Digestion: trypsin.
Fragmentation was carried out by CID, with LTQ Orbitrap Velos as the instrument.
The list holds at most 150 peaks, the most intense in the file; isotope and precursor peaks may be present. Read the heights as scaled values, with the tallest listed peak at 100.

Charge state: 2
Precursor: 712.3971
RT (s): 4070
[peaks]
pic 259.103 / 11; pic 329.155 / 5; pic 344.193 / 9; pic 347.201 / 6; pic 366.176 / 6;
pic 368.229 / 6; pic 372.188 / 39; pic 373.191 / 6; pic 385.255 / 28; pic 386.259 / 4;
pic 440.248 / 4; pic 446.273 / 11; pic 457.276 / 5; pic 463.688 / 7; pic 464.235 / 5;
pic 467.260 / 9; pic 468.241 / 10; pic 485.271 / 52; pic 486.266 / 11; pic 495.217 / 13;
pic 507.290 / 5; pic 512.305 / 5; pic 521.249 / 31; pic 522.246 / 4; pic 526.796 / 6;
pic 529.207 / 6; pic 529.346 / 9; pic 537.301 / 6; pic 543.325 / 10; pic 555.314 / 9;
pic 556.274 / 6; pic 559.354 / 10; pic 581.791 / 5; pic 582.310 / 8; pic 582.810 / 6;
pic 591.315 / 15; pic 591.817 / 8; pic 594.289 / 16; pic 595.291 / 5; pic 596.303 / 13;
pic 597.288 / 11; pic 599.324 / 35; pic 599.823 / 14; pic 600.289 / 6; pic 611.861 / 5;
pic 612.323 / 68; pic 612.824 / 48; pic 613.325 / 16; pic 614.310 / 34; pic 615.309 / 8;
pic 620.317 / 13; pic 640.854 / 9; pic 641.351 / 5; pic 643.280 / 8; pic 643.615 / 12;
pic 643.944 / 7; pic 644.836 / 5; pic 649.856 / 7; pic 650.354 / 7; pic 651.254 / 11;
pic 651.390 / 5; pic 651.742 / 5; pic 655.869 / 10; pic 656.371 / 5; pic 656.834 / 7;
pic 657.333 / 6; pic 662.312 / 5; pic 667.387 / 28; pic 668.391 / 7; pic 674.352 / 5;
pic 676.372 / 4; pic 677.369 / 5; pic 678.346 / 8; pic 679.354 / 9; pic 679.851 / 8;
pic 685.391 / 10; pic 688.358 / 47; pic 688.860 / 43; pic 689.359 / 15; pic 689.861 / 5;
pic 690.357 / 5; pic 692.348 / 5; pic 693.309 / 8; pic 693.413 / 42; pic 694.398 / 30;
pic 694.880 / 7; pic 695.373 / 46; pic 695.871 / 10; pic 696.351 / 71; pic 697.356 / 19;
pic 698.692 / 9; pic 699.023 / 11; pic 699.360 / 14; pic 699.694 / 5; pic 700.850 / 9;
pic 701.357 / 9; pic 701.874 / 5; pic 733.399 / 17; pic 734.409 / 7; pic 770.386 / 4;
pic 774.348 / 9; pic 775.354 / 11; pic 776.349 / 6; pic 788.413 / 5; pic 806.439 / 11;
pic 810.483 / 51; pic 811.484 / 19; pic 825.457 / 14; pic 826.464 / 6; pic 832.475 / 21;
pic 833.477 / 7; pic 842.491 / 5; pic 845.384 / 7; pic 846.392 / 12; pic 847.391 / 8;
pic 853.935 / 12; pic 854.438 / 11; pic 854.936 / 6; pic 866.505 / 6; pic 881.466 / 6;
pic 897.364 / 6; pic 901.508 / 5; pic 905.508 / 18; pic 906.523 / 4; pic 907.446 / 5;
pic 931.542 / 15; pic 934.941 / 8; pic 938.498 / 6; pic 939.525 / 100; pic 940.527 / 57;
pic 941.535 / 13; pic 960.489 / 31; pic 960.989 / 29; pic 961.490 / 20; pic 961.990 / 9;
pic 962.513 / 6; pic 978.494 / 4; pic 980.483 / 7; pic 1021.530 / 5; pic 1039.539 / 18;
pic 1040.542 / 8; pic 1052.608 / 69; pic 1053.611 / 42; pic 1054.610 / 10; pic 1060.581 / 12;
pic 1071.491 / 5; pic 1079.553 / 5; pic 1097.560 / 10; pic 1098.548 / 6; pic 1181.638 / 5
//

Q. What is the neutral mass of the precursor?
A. With 1.00728 as the proton mass, (m/z − 1.00728) × 2 = 1422.780 Da.

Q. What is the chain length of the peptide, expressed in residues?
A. It contains 14 residues.

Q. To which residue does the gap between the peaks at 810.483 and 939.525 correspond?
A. Observed 129.042, residue mass 129.043, matched to glutamate (E).

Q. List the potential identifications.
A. NSGLIEVPAGTPLR (0.99)

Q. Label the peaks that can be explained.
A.
259.103 b3
344.193 a4
347.201 y7-H2O(2+)
368.229 y3-NH3
372.188 b4
373.191 b4 iso1
385.255 y3
386.259 y3 iso1
457.276 a5
467.260 b5-H2O
468.241 b5-NH3
485.271 b5
537.301 internal PAGTPL
543.325 y5
596.303 b6-H2O
597.288 b6-NH3
611.861 y12(2+)
614.310 b6
615.309 b6 iso1
695.373 b7-H2O
696.351 b7-NH3
697.356 b7-NH3 iso1
810.483 y8
811.484 y8 iso1
881.466 b9
938.498 b10
939.525 y9
940.527 y9 iso1
941.535 y9 iso2
1021.530 b11-H2O
1039.539 b11
1040.542 b11 iso1
1052.608 y10
1053.611 y10 iso1
1054.610 y10 iso2